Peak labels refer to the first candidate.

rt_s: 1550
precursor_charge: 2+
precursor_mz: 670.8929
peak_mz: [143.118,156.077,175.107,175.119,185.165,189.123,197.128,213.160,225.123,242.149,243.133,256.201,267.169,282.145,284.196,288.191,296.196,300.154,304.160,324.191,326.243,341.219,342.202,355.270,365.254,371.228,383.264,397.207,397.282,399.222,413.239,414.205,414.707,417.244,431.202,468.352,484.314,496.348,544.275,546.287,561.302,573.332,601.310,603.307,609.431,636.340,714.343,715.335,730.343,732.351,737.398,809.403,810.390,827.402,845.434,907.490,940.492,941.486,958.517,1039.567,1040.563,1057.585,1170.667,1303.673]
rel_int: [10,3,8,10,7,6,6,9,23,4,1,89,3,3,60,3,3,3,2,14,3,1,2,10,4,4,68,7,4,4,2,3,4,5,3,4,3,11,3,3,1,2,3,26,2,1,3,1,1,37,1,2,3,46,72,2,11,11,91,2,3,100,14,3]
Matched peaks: 175.119: y1 +R, 304.160: y2 +E, 417.244: y3 +L, 546.287: y4 +E, 603.307: y5 +G, 732.351: y6 +E, 845.434: y7 +L, 958.517: y8 +I, 1057.585: y9 +V, 1170.667: y10 +L, 284.196: b2 +[Acetyl]-KL, 383.264: b3 +V, 496.348: b4 +I, 609.431: b5 +L, 714.343: y6-H2O, 414.707: y7-NH3++, 941.486: y8-NH3, 1039.567: y9-H2O, 1040.563: y9-NH3, 267.169: b2-NH3, 365.254: b3-H2O, 143.118: a1, 256.201: a2, 355.270: a3, 468.352: a4, 185.165: LV-CO internal, 213.160: LV internal, 225.123: LE-H2O internal, 243.133: LE internal, 282.145: LEG-H2O internal, 300.154: LEG internal, 326.243: LVI internal, 413.239: ILEG internal
Best hit: [Acetyl]-KLVILEGELER
Conf.: fair, 70%
Not ruled out: K[Acetyl]LVILEGELER, speculative, 30%
Too few site-determining ions to place the modification firmly.

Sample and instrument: Species of origin: Homo sapiens. Protein amino groups acetylated, ubiquitin removed by USP2 catalytic core, freed lysine amines chemically tagged; ubiquitinated peptides isolated by COFRADIC fractionation; LC-MS/MS on Q Exactive. Sample details: run type: fraction series; strain: Jurkat; material: cell lysate; extract: ubiquitinated peptides (COFRADIC enrichment); method: Q Exactive. The digestion used trypsin. How were the ions fragmented? By HCD.